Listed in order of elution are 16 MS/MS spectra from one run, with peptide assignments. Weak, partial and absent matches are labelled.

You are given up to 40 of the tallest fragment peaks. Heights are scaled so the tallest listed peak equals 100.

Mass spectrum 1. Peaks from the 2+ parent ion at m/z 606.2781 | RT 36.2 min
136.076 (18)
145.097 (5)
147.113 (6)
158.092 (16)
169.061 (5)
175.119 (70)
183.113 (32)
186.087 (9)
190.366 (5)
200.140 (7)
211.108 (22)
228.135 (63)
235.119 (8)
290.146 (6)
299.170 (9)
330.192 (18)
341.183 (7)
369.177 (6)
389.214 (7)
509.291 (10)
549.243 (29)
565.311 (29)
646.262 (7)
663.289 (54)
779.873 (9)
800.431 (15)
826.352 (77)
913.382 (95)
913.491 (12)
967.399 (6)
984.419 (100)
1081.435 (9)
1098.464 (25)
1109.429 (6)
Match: no reliable match

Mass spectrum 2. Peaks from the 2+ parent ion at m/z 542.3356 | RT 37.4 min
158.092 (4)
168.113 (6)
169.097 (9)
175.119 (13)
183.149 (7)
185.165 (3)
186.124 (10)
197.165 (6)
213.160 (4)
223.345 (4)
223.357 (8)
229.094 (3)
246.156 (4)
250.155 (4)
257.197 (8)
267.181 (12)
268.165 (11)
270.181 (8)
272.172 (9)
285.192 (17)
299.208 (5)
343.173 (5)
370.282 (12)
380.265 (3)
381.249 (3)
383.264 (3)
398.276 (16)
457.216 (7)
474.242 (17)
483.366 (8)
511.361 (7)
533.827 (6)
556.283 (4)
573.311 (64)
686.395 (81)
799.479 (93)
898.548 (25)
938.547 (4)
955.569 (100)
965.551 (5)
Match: KGVLIVNNAR
Probability: 99%
Modifications: none | Calculated monoisotopic mass: 1082.6560 Da | Precursor error: +0.6 ppm | Residues the ladder does not order: none
Fragment annotation: 158.092 (y1-NH3), 168.113 (b2-H2O), 169.097 (b2-NH3), 175.119 (y1), 185.165 (int(VL-CO)), 186.124 (b2), 213.160 (int(VL)), 229.094 (int(NN)), 246.156 (y2), 257.197 (a3), 267.181 (b3-H2O), 268.165 (b3-NH3), 270.181 (int(GVL)), 285.192 (b3), 343.173 (y3-NH3), 370.282 (a4), 380.265 (b4-H2O), 381.249 (b4-NH3), 383.264 (int(GVLI)), 398.276 (b4), 457.216 (y4-NH3), 474.242 (y4), 483.366 (a5), 511.361 (b5), 533.827 (parent-NH3^2+), 556.283 (y5-NH3), 573.311 (y5), 686.395 (y6), 799.479 (y7), 898.548 (y8), 938.547 (y9-NH3), 955.569 (y9)

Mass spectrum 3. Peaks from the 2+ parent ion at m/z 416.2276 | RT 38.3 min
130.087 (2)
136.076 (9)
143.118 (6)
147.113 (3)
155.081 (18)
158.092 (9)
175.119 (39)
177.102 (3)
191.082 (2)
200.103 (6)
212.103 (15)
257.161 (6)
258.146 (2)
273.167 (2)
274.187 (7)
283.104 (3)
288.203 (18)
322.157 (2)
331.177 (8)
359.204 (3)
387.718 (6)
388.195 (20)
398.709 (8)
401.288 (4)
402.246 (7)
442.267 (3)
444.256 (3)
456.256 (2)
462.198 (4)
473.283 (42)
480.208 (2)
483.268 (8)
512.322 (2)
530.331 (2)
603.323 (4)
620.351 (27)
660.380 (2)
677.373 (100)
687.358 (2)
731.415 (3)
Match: GPM[Oxidation]KGGIR
Probability: 75%
Fragment annotation: 155.081 (b2), 158.092 (y1-NH3), 175.119 (y1), 257.161 (y5-NH3^2+), 288.203 (y2), 387.718 (y7^2+), 402.246 (y4), 677.373 (y6)

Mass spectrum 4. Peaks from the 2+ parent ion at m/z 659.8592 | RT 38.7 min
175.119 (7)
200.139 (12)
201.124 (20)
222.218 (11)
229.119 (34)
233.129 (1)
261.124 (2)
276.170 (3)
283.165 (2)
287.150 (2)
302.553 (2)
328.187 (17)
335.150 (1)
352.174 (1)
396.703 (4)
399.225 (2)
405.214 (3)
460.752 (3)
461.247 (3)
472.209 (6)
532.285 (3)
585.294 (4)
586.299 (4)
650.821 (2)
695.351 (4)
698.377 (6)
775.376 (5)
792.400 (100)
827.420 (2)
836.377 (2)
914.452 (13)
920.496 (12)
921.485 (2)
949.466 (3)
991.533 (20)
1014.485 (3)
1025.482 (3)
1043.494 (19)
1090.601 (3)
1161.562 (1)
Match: DLVAVFDEVRR
Probability: 55%
Fragment annotation: 175.119 (y1), 201.124 (a2), 229.119 (b2), 328.187 (b3), 399.225 (b4), 460.752 (y7^2+), 920.496 (y7), 991.533 (y8), 1090.601 (y9)
Likely co-fragmented peptide: FKESELIHC[Carbamidomethyl]R, charge 2, m/z 659.83; its peaks: 276.170 (b2), 335.150 (y2), 405.214 (b3), 472.209 (y3), 585.294 (y4), 698.377 (y5), 827.420 (y6), 914.452 (y7), 1043.494 (y8)

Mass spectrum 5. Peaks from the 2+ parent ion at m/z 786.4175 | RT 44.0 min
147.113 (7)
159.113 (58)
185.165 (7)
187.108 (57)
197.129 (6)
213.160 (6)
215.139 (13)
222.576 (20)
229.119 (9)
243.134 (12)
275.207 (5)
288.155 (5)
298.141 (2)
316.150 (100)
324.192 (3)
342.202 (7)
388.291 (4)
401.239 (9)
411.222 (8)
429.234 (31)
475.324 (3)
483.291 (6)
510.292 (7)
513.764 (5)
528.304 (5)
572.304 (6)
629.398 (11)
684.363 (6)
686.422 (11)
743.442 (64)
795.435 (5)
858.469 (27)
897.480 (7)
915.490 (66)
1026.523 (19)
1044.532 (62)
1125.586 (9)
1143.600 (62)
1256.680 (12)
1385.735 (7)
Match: unassigned

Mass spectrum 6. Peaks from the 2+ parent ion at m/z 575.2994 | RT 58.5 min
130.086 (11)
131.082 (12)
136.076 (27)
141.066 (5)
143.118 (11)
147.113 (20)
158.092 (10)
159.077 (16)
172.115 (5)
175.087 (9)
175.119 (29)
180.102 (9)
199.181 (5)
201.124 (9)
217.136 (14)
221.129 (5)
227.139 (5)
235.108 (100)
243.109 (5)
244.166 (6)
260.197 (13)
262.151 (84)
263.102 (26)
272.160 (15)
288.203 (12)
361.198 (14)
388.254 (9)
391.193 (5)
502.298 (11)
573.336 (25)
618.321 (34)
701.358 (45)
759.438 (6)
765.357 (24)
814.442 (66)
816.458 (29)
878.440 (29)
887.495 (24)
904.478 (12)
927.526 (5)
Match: DFAGSVANGALK
Probability: 98%
Modifications: none | Calculated monoisotopic mass: 1148.5826 Da | Precursor error: +1.4 ppm | Residues the ladder does not order: D1-F2, S5-V6, G9-A10
Fragment annotation: 130.086 (y1-NH3), 147.113 (y1), 235.108 (a2), 243.109 (int(ANG)), 260.197 (y2), 263.102 (b2), 388.254 (y4), 502.298 (y5), 573.336 (y6), 759.438 (y8), 816.458 (y9), 887.495 (y10)

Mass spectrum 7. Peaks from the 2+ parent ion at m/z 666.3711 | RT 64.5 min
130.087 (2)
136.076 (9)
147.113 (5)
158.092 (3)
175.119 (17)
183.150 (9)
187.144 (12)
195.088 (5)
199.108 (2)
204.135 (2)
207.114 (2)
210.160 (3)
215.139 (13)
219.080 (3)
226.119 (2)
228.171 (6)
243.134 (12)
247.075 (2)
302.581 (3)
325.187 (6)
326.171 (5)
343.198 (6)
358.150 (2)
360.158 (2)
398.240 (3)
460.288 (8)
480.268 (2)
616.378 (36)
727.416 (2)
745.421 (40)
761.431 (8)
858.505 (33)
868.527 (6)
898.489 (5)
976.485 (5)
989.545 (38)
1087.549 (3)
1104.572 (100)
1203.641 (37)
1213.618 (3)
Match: unknown

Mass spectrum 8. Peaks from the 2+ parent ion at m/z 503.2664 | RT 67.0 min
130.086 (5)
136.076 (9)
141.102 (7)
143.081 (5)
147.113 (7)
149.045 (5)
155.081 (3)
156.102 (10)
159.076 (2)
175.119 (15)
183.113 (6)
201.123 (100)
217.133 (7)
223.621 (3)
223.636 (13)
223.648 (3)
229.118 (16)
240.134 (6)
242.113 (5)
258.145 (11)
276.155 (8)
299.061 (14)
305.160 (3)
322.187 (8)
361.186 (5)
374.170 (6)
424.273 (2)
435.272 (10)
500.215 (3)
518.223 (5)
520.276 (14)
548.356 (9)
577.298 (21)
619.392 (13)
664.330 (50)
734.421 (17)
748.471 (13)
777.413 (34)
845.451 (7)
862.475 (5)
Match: DIISGPFEK
Probability: 75%
Alternatives: DIVTGPFEK 20%
The fragments do not clearly separate these candidates.
Fragment annotation, taking the likeliest candidate: 130.086 (y1-NH3), 147.113 (y1), 155.081 (int(GP)), 201.123 (a2), 229.118 (b2), 242.113 (int(SGP)), 258.145 (y2-H2O), 276.155 (y2), 374.170 (int(PFE)), 520.276 (y4), 577.298 (y5), 664.330 (y6), 777.413 (y7)

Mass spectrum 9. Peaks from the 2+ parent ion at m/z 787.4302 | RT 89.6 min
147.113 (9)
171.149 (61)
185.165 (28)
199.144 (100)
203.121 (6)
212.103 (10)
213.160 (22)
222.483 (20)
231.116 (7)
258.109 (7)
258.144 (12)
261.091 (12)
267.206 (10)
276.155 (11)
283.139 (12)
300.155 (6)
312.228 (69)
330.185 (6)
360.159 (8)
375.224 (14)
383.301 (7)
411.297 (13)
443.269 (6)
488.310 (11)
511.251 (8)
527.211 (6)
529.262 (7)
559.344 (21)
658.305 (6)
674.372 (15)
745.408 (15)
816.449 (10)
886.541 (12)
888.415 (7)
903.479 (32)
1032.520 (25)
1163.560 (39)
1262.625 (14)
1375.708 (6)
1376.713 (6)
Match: VVLVMESAADALVEK
Probability: 99%
Modifications: none | Calculated monoisotopic mass: 1572.8433 Da | Precursor error: +1.6 ppm | Residues the ladder does not order: none
Fragment annotation: 147.113 (y1), 171.149 (a2), 185.165 (int(VL-CO)), 199.144 (b2), 203.121 (int(VM-CO)), 213.160 (int(VL)), 231.116 (int(VM)), 258.109 (int(AAD)), 258.144 (y2-H2O), 261.091 (int(ME)), 276.155 (y2), 300.155 (int(DAL)), 312.228 (b3), 360.159 (int(VME)), 375.224 (y3), 383.301 (a4), 411.297 (b4), 443.269 (int(VLVM)), 488.310 (y4), 559.344 (y5), 674.372 (y6), 745.408 (y7), 816.449 (y8), 903.479 (y9), 1032.520 (y10), 1163.560 (y11), 1262.625 (y12), 1375.708 (y13), 1376.713 (y13 M+1)

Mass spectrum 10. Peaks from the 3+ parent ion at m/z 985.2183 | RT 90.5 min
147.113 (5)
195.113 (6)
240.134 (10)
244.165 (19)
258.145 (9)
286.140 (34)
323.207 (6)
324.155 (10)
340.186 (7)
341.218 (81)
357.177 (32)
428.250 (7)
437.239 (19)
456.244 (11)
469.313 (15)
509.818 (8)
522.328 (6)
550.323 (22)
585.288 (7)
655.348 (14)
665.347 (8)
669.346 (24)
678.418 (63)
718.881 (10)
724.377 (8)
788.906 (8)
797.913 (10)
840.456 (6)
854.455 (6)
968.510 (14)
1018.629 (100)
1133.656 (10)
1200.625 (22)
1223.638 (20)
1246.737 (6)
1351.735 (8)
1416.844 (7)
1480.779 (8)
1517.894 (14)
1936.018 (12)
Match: DGIAVEKPIYNHVTGLLDPPELIKPPK
Probability: 99%
Modifications: none | Calculated monoisotopic mass: 2952.6324 Da | Precursor error: +0.2 ppm | Residues the ladder does not order: D1-I3, K7-N11, P19-I23
Fragment annotation: 147.113 (y1), 195.113 (int(PP)), 244.165 (y2), 258.145 (a3), 286.140 (b3), 323.207 (y3-H2O), 324.155 (int(PPE)), 340.186 (int(PEL)), 341.218 (y3), 357.177 (b4), 428.250 (a5), 437.239 (int(PPEL)), 456.244 (b5), 469.313 (y4), 509.818 (y9^2+), 550.323 (int(PPELI)), 585.288 (b6), 669.346 (b12^2+), 678.418 (int(PPELIK)), 718.881 (b13^2+), 724.377 (int(PIYNHV)), 788.906 (b15-H2O^2+), 797.913 (b15^2+), 854.455 (b16^2+), 968.510 (b18^2+), 1018.629 (y9), 1133.656 (y10), 1200.625 (b11), 1246.737 (y11), 1416.844 (y13), 1517.894 (y14), 1936.018 (b18)

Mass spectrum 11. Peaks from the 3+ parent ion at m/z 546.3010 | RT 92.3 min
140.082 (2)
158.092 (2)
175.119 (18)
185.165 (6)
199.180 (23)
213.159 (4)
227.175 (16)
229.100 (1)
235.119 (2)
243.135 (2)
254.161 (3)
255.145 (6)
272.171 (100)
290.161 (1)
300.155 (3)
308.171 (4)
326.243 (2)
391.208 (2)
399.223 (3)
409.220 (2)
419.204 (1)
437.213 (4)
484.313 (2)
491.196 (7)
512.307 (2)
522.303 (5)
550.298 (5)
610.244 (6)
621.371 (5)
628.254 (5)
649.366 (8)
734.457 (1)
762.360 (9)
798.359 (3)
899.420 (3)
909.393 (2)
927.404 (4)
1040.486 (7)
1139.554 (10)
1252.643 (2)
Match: ILVIEGLHPMFDPR
Probability: 90%
Modifications: none | Calculated monoisotopic mass: 1635.8807 Da | Precursor error: +0.3 ppm | Residues the ladder does not order: I4-L7, P9-D12
Fragment annotation: 158.092 (y1-NH3), 175.119 (y1), 185.165 (int(LV-CO)), 199.180 (a2), 213.159 (int(LV)), 227.175 (b2), 229.100 (int(PM)), 235.119 (int(HP)), 243.135 (int(IE)), 254.161 (y2-H2O), 255.145 (y2-NH3), 272.171 (y2), 300.155 (int(IEG)), 308.171 (int(GLH)), 326.243 (b3), 399.223 (int(VIEG)), 437.213 (int(EGLH)), 491.196 (int(PMFD)), 762.360 (y6), 899.420 (y7)

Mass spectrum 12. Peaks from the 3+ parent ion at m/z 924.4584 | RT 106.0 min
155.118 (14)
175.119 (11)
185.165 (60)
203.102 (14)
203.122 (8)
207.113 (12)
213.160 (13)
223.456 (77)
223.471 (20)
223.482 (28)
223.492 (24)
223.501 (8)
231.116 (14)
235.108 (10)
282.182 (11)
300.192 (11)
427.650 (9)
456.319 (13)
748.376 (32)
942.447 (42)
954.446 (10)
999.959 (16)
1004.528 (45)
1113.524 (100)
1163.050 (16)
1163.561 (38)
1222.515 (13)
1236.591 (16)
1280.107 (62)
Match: IVSFVGGIDLC[Carbamidomethyl]DGRYDTPFHSLFR
Probability: 90%
Modifications: carbamidomethylation on C11 | Calculated monoisotopic mass: 2770.3537 Da | Precursor error: -0.1 ppm | Residues the ladder does not order: I1-V2, G6-I8, L10-D12, G13-D16, T17-F23
Fragment annotation: 175.119 (y1), 185.165 (a2), 207.113 (int(SF-CO)), 213.160 (b2), 235.108 (int(SF)), 282.182 (b3-H2O), 300.192 (b3), 748.376 (y12^2+), 942.447 (y15^2+), 999.959 (y16^2+), 1004.528 (y8), 1113.524 (y19^2+), 1163.050 (y20^2+), 1163.561 (y20^2+ M+1), 1236.591 (y21^2+), 1280.107 (y22^2+)

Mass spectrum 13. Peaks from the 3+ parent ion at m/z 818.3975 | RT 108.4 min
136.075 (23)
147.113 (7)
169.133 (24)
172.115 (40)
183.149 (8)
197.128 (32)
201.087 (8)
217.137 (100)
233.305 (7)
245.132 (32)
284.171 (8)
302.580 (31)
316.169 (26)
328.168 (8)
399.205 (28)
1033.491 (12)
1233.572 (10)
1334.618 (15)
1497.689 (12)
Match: MIAEPVMALYTEATDGSFIEHK
Probability: 90%
Modifications: none | Calculated monoisotopic mass: 2452.1654 Da | Precursor error: +2.1 ppm | Residues the ladder does not order: M1-I2, E4-L9, E12-A13, T14-E20
Fragment annotation: 136.075 (imm Y), 147.113 (y1), 169.133 (int(PV-CO)), 197.128 (int(PV)), 201.087 (int(AE)), 217.137 (a2), 245.132 (b2), 284.171 (y2), 316.169 (b3), 328.168 (int(PVM)), 399.205 (int(PVMA)), 1033.491 (y9), 1233.572 (y11), 1334.618 (y12), 1497.689 (y13)

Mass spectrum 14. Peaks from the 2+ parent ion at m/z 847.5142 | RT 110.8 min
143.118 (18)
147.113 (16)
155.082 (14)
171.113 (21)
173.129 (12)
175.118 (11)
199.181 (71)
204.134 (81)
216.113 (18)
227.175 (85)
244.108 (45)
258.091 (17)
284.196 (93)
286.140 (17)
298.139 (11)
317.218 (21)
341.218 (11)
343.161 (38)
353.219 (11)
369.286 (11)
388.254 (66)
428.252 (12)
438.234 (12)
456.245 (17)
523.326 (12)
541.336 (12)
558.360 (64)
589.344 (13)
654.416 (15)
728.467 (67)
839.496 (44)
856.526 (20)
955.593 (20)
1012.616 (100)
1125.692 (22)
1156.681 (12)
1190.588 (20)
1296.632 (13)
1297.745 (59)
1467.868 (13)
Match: not identified

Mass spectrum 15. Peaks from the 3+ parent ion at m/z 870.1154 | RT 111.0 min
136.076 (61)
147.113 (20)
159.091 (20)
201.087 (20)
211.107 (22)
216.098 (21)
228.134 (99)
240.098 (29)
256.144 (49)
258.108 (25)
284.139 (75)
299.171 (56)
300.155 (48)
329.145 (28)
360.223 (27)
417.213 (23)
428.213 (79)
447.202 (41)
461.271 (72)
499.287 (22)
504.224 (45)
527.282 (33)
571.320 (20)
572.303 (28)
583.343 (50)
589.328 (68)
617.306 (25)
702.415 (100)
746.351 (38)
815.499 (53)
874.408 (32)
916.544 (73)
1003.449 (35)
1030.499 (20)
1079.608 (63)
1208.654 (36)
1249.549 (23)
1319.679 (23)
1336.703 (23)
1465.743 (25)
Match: VQAEVPWYGIEQEYTLLQTNVK
Probability: 99%
Modifications: none | Calculated monoisotopic mass: 2607.3221 Da | Precursor error: +0.9 ppm | Residues the ladder does not order: V1-Q2, P6-G9, N20-V21
Fragment annotation: 136.076 (imm Y), 147.113 (y1), 159.091 (imm W), 201.087 (int(AE)), 211.107 (b2-NH3), 216.098 (int(TN)), 228.134 (b2), 240.098 (int(EQ-H2O)), 256.144 (int(PW-CO)), 258.108 (int(EQ)), 284.139 (int(PW)), 299.171 (b3), 300.155 (int(AEV)), 329.145 (int(QAE)), 360.223 (y3), 428.213 (b4), 447.202 (int(PWY)), 461.271 (y4), 499.287 (a5), 504.224 (int(PWYG)), 527.282 (b5), 571.320 (y5-H2O), 572.303 (y5-NH3), 589.328 (y5), 617.306 (int(PWYGI)), 702.415 (y6), 746.351 (int(PWYGIE)), 815.499 (y7), 916.544 (y8), 1030.499 (b9), 1079.608 (y9), 1208.654 (y10), 1319.679 (y11-NH3), 1336.703 (y11), 1465.743 (y12)

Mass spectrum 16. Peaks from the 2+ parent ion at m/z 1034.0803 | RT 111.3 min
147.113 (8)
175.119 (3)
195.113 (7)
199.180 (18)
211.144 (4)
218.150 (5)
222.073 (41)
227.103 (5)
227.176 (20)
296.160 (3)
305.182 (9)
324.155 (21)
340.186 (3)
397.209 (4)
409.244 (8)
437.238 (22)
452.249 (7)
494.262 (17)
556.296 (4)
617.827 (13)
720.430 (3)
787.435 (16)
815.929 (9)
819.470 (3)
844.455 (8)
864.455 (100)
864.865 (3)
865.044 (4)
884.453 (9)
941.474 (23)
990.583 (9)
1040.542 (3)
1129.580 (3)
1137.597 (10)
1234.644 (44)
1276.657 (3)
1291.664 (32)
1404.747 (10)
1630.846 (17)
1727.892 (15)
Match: IIIPPELGPPVGPSTFFSAK
Probability: 99%
Modifications: none | Calculated monoisotopic mass: 2066.1452 Da | Precursor error: +0.4 ppm | Residues the ladder does not order: P5-E6, P13-F16
Fragment annotation: 147.113 (y1), 195.113 (int(PP)), 199.180 (a2), 211.144 (int(IP)), 218.150 (y2), 227.103 (int(PE)), 227.176 (b2), 305.182 (y3), 324.155 (int(PPE)), 340.186 (int(PEL)), 397.209 (int(PELG)), 437.238 (int(IPPE)), 452.249 (y4), 494.262 (int(PPELG)), 617.827 (y12^2+), 815.929 (y16^2+), 864.455 (y17^2+), 884.453 (y8), 941.474 (y9), 1040.542 (y10), 1137.597 (y11), 1234.644 (y12), 1291.664 (y13), 1404.747 (y14), 1630.846 (y16), 1727.892 (y17)

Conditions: The biological source of the sample is Cajanus cajan. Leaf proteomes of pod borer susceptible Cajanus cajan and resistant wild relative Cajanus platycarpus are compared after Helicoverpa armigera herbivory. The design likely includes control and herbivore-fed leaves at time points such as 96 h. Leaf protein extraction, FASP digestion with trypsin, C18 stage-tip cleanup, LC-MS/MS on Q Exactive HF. Proteolysis: trypsin. Measured on Q Exactive HF.